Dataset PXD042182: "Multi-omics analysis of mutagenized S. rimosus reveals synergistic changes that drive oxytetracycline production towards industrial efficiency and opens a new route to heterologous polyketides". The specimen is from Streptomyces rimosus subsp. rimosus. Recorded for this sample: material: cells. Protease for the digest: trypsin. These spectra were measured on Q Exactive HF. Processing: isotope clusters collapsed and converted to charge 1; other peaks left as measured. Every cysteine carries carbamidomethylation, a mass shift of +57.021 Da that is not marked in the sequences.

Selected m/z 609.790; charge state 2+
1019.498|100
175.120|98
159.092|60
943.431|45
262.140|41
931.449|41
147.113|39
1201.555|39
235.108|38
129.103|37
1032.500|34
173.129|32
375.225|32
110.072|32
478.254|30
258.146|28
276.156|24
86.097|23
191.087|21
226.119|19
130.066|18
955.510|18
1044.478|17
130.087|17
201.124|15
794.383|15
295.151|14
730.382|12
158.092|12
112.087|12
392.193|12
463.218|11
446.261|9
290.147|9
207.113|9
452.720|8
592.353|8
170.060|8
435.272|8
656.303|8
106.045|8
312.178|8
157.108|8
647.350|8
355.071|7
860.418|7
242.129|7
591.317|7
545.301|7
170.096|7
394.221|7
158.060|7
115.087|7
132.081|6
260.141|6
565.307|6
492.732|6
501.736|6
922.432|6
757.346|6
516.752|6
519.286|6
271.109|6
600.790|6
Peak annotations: y1 = 147.11 | y2 = 276.16 | y7 = 860.42 | y8 = 931.45 | y9 = 1032.50 | y9++ = 516.75 | b8 = 943.43 | y1-H2O = 129.10 | y1-NH3 = 130.09 | y2-H2O = 258.15 | b8-H2O++ = 463.22 | a2 = 260.14 | precursor-H2O++ = 600.79 | imm R-NH3 = 112.09 | imm W = 159.09
Peptide: WTASRPEDEK
Estimated confidence: secure, 99%
Could also be: n/a
Formula: C52H79N15O19 | Calculated monoisotopic mass: 1217.5677 Da | Backbone bonds with an ion: 5 of 9 | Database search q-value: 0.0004 | Protein: Probable dual-specificity RNA methyltransferase RlmN (rlmN, A0ABY3YYA1) | Protein positions: 324-333 | Species: Streptomyces rimosus | Observed mass: 1217.565 Da